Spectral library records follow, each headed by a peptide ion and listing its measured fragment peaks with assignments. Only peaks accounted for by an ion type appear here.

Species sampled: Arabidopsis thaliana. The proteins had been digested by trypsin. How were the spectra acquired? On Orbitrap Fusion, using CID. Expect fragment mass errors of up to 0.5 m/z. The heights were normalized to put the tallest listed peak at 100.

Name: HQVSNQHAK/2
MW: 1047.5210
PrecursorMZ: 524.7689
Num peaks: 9
248.03 11 b2-H2O
266.09 22 b2
447.55 21 y8-H2O 2+
451.80 43 b8 2+
483.76 100 y4
515.78 33 precursor-H2O 2+
783.47 61 y7
784.33 15 y7 13C
911.56 20 y8
ID confidence: confident, 99%

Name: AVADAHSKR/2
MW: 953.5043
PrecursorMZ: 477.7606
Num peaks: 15
174.98 7 y1
242.15 4 b3
286.12 7 y2-NH3
299.68 10 y5 2+
357.14 22 b4
390.19 9 y3
392.72 72 y7 2+
442.48 12 y8 2+
469.06 100 precursor-H2O 2+
527.21 18 y4
565.24 4 b6
598.37 21 y5
713.31 4 y6
784.39 22 y7
785.41 6 y7 13C
ID confidence: confident, 99%